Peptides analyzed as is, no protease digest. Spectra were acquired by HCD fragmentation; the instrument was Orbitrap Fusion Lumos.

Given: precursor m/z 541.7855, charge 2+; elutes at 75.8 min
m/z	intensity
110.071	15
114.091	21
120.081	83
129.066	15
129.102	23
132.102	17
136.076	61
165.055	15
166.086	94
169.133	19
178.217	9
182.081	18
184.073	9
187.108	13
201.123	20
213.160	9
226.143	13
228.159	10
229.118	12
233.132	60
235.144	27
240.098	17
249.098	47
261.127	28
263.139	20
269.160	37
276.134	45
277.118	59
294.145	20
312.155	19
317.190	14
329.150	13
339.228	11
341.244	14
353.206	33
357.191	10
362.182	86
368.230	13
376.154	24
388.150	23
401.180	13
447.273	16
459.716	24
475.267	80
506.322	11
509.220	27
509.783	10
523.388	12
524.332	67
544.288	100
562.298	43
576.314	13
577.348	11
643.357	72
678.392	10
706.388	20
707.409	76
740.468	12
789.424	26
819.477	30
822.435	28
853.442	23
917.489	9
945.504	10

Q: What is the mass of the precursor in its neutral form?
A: Computed: 1081.556 Da. Method: (m/z − 1.00728) × 2.

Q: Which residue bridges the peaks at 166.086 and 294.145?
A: Spacing 128.059 -> glutamine (Q), residue mass 128.059.

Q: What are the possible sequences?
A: [Gln->pyro-Glu]-QHILSVQQF (prob. 0.99)

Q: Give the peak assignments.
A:
imm H: 110.071
imm F: 120.081
y1+: 166.086
b2+: 249.098
y2-H2O+: 276.134
y2-NH3+: 277.118
y2+: 294.145
b3+: 362.182
a4+: 447.273
b4+: 475.267
b5-H2O+: 544.288
b5+: 562.298
b6-H2O+: 643.357
b7+: 789.424
b8+: 917.489

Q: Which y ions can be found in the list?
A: y1 and y2.

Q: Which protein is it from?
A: Multifunctional protein CAD (CAD, P27708), residues 1924 to 1932.